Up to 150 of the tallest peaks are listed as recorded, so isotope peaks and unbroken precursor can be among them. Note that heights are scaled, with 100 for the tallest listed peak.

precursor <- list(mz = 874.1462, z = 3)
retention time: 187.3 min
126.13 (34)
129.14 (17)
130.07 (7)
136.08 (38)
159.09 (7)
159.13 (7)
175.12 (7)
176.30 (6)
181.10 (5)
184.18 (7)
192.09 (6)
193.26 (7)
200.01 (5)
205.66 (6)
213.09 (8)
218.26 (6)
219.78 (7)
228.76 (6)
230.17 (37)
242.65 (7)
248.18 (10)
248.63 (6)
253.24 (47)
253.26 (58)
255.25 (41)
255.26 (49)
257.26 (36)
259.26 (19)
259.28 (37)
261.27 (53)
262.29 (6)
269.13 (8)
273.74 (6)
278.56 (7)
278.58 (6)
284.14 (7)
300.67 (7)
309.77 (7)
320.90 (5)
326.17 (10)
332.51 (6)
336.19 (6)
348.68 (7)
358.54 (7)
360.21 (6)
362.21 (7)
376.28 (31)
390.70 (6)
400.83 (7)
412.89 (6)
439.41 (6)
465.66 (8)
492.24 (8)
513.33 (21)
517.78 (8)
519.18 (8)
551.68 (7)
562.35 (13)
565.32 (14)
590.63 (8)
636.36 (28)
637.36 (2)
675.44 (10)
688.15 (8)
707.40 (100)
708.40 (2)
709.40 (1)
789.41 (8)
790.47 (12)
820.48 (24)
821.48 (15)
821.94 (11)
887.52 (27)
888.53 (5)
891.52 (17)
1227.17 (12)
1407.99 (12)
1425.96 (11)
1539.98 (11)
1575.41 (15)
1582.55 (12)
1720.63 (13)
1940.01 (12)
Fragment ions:
- b5, 707.40
- immonium Y, 136.08
- intact tag, 230.17
- reporter, 126.13
- y1, 376.28
- b4, 636.36
- y5, 887.52
- b6, 820.48
- b7, 891.52
- reporter, 129.14
- b6+i, 821.48
- b3, 565.32
- y2, 562.35
- y4, 790.47
- internal-PDL, 326.17
- y3, 675.44
- immonium W, 159.09
- y5+i, 888.53
- b4+i, 637.36
- b5+i, 708.40
- b5+2i, 709.40
Call: (tmt)-ATYAAIANTYSYLTPDLWK(tmt), probability 0.99
Modified residues: a TMT 6/10/11-plex tag on the N-terminus and a TMT 6/10/11-plex tag on K19
Chemical formula: C118[13C]8H188N24[15N]2O34
Error: +6.8 ppm
Intensity explained: 37%
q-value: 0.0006
From protein: Small ribosomal subunit protein uS5 (MGAL_10B072750, A0A8B6HN22)
Protein's organism: Mytilus galloprovincialis
Observed mass: 2619.417 Da
Stretches of unproven order: A1-Y3, N8-T14

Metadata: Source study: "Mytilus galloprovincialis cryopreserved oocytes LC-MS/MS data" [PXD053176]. Sample origin: Mytilus galloprovincialis. Digestion was done with trypsin. Mass spectrometer used: LTQ Orbitrap Elite.